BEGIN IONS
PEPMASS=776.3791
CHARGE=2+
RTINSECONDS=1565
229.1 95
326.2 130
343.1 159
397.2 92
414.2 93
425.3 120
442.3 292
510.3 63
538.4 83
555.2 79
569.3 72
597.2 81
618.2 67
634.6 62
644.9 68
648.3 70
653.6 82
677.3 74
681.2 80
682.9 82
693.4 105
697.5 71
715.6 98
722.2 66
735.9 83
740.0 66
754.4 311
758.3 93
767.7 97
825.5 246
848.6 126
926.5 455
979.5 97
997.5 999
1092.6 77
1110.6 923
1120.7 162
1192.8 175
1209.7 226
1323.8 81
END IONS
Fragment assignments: y5+ 569.3 | y6+ 697.5 | y7+ 754.4 | y8+ 825.5 | y9+ 926.5 | y10+ 997.5 | y11+ 1110.6 | y12+ 1209.7 | y13+ 1323.8 | b2+ 229.1 | b3+ 343.1 | b4+ 442.3 | b5+ 555.2 | y10-H2O+ 979.5 | y11-H2O+ 1092.6 | y13-H2O++ 653.6 | b3-NH3+ 326.2 | b4-NH3+ 425.3 | b5-NH3+ 538.4 | a4+ 414.2 | precursor-H2O++ 767.7
Likeliest peptide: (cam)-NGNVIATAGQGYSSR (65%) / none of these (35%)
Measured neutral mass: 1550.744 Da

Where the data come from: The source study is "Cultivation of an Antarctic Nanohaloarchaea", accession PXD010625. Experimental condition: run type: fraction series; organism: Candidatus Nanohaloarchaeum antarcticus with Halorubrum lacusprofundi (enrichment co-culture); material: cells (whole cell protein extract); extract: SDS-PAGE gel slice, in-gel trypsin digest; fraction: gel slice 175-315 kDa. The enzyme used for digestion was trypsin. Instrument for these spectra: Orbitrap Fusion Lumos. Expect fragment mass errors of up to 0.5 m/z.